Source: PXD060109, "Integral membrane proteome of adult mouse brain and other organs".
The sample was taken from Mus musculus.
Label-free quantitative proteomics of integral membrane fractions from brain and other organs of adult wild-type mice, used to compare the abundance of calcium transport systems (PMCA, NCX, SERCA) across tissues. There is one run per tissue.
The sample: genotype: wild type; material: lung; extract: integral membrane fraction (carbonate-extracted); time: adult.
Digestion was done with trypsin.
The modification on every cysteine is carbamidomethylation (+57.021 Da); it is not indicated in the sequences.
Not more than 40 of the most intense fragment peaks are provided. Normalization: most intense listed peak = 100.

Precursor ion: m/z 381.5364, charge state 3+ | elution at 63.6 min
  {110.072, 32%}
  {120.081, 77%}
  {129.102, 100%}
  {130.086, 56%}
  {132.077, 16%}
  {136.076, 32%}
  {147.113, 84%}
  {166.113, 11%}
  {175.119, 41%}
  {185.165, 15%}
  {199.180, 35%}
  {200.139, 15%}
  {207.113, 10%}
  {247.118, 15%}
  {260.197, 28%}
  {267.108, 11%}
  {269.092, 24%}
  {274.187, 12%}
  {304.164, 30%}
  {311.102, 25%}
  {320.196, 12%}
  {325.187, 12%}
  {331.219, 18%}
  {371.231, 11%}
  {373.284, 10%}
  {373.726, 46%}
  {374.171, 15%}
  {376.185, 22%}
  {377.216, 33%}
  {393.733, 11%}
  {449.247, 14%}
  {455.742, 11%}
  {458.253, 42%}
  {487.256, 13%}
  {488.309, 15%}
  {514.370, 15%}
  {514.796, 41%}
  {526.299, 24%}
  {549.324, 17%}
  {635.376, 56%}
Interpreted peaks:
ion	m/z
H immonium	110.072
F immonium	120.081
y1-H2O	129.102
y1-NH3	130.086
y1	147.113
y2	260.197
y5 2+	320.196
y3-H2O	371.231
y6 2+	377.216
y4	526.299
Possible sequences:
1. NQFNLHELK | 0.99
Theoretical neutral mass: 1141.5880 Da
Precursor error: -0.6 ppm
Matched intensity: 41%
From protein: Glypican-3 (Gpc3, Q8CFZ4)
Location: 442-450
Neutral mass: 1141.587 Da